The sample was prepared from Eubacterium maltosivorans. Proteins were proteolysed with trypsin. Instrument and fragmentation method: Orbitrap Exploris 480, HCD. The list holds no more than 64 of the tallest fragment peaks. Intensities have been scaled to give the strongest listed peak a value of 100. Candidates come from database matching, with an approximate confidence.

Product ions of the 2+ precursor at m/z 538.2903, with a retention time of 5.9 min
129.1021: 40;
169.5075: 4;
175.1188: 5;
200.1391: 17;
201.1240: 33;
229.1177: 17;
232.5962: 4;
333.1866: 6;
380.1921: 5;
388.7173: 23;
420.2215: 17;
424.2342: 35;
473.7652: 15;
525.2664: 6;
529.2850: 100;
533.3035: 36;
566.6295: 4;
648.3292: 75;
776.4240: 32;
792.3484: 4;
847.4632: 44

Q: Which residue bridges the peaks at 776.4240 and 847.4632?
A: The match is alanine (A): gap 71.0392, residue mass 71.0371.

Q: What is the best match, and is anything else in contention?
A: EVAKDLSSAR
Reliability: 99%
Competing matches: n/a

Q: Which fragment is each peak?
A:
y1 175.1188
y3 333.1866
y4 420.2215
y5 533.3035
y6 648.3292
y7 776.4240
y7++ 388.7173
y8 847.4632
y8++ 424.2342
y9++ 473.7652
b2 229.1177
b5-H2O 525.2664
a2 201.1240
precursor-H2O++ 529.2850
int. AK 200.1391